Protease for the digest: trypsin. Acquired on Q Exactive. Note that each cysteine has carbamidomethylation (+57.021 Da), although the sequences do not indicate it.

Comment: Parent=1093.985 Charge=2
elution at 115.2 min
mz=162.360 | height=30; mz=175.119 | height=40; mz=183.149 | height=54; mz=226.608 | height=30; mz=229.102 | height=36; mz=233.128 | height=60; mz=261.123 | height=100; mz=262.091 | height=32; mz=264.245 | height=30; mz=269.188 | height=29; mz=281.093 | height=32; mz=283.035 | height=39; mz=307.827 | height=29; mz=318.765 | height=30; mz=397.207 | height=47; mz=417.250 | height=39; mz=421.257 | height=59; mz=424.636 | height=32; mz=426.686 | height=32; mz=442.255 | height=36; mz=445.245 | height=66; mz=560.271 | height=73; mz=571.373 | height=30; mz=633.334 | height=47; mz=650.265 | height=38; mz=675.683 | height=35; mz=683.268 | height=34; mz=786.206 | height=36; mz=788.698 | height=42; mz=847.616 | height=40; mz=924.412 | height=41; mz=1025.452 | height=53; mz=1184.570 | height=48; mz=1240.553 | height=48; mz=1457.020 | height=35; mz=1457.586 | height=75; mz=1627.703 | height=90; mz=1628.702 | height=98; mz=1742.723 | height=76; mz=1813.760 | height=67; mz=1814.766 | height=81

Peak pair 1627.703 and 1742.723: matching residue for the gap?
The two peaks differ by 115.020; this matches asparagine (N) with deamidation, residue mass 115.027.

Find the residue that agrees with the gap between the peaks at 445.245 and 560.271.
Measured gap 115.026 versus residue mass 115.027: a match to asparagine (N) with deamidation.

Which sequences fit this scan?
YPIAN[Deamidated]GLGCTNTMCPDVFR 99%

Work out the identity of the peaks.
175.12,y1+
421.26,y3+
633.33,y5+
924.41,y7+
1025.45,y8+
1240.55,y10+
1457.59,y12+
1627.70,y14+
1742.72,y15+
1813.76,y16+
261.12,b2+
445.25,b4+
560.27,b5+
233.13,a2+
417.25,a4+
397.21,internal PIAN[Deamidated]
1628.70,y14+ iso1
1814.77,y16+ iso1

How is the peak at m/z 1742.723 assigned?
m/z 1742.723 is assigned as y15+, that is, the last 15 residues (NGLGCTNTMCPDVFR), charge 1+.

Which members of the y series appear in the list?
y1, y3, y5, y7, y8, y10, y12, y14, y15 and y16.